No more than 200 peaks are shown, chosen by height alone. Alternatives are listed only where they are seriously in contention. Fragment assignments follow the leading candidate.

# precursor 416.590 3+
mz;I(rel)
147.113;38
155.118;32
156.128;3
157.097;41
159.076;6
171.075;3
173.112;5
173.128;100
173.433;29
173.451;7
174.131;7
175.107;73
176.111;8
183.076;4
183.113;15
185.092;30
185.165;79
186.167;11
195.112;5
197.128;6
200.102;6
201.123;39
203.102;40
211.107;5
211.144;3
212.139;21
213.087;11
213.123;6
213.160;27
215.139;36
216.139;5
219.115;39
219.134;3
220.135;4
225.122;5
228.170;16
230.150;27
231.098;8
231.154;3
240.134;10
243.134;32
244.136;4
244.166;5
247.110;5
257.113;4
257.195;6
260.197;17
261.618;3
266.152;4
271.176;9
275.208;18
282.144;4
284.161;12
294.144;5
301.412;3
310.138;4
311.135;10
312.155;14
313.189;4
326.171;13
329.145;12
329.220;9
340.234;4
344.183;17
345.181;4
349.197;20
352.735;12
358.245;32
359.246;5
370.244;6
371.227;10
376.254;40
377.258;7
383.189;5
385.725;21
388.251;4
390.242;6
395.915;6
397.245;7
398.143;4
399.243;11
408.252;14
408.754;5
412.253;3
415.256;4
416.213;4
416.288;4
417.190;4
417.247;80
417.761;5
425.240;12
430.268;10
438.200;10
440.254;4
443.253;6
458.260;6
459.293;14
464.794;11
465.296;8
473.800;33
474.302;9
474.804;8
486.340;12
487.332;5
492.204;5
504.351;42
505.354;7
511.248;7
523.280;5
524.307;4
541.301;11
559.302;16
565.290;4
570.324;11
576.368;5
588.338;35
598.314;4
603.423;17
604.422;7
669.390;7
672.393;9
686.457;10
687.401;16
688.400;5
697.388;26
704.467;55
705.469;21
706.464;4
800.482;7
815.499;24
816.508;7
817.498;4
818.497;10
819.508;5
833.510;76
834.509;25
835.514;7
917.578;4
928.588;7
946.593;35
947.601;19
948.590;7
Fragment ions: 147.11 y1, 175.11 a2, 176.11 a2 M+1, 185.09 b2-H2O, 203.10 b2, 244.17 y4-NH3²⁺, 257.20 y2-H2O, 275.21 y2, 284.16 b3-H2O, 326.17 internal LET-H2O, 329.22 internal TVK, 344.18 internal LET, 352.74 y6²⁺, 358.25 y3-H2O, 359.25 y3-H2O M+1, 376.25 y3, 377.26 y3 M+1, 397.25 b4-H2O, 408.25 y7-H2O²⁺, 408.75 y7-H2O²⁺ M+1, 430.27 internal TVKT, 443.25 internal TVLE, 458.26 internal ETVK, 464.79 y8-H2O²⁺, 465.30 y8-H2O²⁺ M+1, 473.80 y8²⁺, 474.30 y8²⁺ M+1, 474.80 y8²⁺ M+2, 486.34 y4-H2O, 504.35 y4, 505.35 y4 M+1, 603.42 y5, 604.42 y5 M+1, 686.46 y6-H2O, 704.47 y6, 705.47 y6 M+1, 815.50 y7-H2O, 816.51 y7-H2O M+1, 833.51 y7, 834.51 y7 M+1, 835.51 y7 M+2, 928.59 y8-H2O, 946.59 y8, 947.60 y8 M+1
Peptide matches:
1. TTVLETVKTKK | 0.99
PTMs: none
Share of listed intensity explained: 41%
Stretches of unproven order: none

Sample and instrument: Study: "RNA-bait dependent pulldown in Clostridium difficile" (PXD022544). Species sampled: Clostridioides difficile 630. The sample: strain: 630; material: cell lysate; extract: RNA-bait pull-down eluate (streptavidin beads). For digestion, trypsin was used. Instrument: Orbitrap Fusion (fragmentation by HCD).